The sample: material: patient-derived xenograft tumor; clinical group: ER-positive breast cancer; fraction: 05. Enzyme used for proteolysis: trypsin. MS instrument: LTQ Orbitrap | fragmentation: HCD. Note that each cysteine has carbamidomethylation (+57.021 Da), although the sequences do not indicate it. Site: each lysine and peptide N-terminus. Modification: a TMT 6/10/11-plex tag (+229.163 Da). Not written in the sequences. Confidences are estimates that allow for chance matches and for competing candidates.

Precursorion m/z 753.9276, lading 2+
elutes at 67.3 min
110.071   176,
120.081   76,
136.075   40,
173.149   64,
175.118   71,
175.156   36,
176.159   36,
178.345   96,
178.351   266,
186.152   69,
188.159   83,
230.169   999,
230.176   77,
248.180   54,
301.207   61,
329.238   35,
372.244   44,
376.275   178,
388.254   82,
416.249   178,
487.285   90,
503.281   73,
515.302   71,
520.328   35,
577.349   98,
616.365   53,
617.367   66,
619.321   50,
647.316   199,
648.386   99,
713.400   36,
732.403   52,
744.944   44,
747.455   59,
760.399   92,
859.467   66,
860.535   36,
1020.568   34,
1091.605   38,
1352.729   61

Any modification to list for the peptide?
No modifications to list.

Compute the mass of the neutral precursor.
Using (m/z − 1.00728) × 2, the mass is 1505.841 Da.

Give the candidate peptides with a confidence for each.
1. WACLVAGGSK (0.99)

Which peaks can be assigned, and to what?
intact tag (230.169), b3 (647.316), y1 (376.275), b1 (416.249), y5 (648.386), y4 (577.349), b4 (760.399), b2 (487.285), a1 (388.254), b5 (859.467), y6 (747.455), a4 (732.403), a3 (619.321), y9 (1091.605), y7 (860.535), y3 (520.328), y8 (1020.568)

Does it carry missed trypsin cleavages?
No site was missed.

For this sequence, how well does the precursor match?
The error is -1.6 ppm, given a calculated m/z of 753.9288.

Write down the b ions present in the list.
b1, b2, b3, b4 and b5.

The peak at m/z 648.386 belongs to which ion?
At m/z 648.386 the ion is y5, which denotes the last 5 residues (AGGSK), charge 1+.